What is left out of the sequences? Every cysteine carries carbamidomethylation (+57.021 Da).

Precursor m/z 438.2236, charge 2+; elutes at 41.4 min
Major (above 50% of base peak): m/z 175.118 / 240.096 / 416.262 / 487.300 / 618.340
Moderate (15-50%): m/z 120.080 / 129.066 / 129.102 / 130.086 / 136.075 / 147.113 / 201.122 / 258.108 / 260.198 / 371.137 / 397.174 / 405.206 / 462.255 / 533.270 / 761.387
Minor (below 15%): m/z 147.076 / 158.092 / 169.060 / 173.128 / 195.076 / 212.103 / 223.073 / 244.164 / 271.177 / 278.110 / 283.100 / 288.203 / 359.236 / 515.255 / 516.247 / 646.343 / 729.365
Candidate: EQMAGALR
ID confidence: 99%
Chemical formula: C35H62N12O12S; Precursor mass error: -0.5 ppm; Measured neutral mass: 874.433 Da; Order not shown by the fragments: E1-Q2
Peak labels:
* 129.066 = int AG
* 158.092 = y1-NH3
* 175.118 = y1
* 240.096 = b2-H2O
* 258.108 = b2
* 271.177 = y2-NH3
* 288.203 = y2
* 359.236 = y3
* 371.137 = b3-H2O
* 416.262 = y4
* 487.300 = y5
* 618.340 = y6
* 729.365 = y7-NH3

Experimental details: Biological source: Rattus norvegicus. The proteins had been digested by trypsin. Acquisition was done on Q Exactive.